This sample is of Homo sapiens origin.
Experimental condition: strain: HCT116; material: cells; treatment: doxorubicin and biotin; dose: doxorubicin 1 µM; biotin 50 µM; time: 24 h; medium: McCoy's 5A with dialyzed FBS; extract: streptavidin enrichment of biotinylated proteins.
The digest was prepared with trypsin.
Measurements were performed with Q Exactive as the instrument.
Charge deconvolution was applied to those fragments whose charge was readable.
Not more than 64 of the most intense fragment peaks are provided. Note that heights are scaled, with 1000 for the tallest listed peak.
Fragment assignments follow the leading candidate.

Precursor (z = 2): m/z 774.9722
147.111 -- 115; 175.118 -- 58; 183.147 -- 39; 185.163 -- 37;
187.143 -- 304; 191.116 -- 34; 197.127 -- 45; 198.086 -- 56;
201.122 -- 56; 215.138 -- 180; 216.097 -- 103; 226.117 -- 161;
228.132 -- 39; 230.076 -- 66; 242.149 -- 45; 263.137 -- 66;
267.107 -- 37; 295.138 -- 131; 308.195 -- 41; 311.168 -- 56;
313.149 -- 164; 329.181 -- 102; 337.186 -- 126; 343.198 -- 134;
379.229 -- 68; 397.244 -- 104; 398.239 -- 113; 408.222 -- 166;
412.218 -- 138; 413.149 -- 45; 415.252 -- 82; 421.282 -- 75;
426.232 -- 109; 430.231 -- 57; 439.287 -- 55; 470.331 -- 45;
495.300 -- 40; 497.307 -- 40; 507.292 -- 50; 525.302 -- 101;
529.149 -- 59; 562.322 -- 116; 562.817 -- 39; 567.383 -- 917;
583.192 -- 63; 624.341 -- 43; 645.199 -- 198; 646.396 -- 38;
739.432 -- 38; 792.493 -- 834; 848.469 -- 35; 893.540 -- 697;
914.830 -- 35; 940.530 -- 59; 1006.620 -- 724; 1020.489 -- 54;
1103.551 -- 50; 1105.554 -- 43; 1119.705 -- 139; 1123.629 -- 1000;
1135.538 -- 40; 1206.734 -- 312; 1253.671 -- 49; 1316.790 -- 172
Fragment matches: [(147.11, "y(1)"), (187.14, "a(2)"), (197.13, "b(2)-H2O"), (198.09, "internal-QS-H2O"), (201.12, "internal-SL"), (215.14, "b(2)"), (216.10, "internal-QS"), (226.12, "internal-PQ"), (242.15, "internal-LQ"), (308.20, "internal-PPL"), (311.17, "internal-LQS-H2O"), (329.18, "internal-LQS"), (343.20, "b(3)"), (412.22, "b(4)-H2O"), (415.25, "internal-SLLT"), (430.23, "b(4)"), (470.33, "y(4)"), (495.30, "y(9)-NH3++"), (525.30, "b(5)-H2O"), (567.38, "y(5)"), (739.43, "b(7)-H2O"), (792.49, "y(7)"), (893.54, "y(8)"), (1006.62, "y(9)"), (1119.71, "y(10)"), (1206.73, "y(11)"), (1316.79, "y(12)-H2O")]
ID: TLQSLLTPQPPLLK
Confidence: 0.99
Mods: none
Calculated monoisotopic mass: 1547.9287 Da
Precursor error: +0.8 ppm
Bond coverage: 9 of 13
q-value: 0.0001
From protein: Nuclear pore complex protein Nup205 (NUP205, Q92621)
Protein positions: 1535-1548
Neutral mass: 1547.930 Da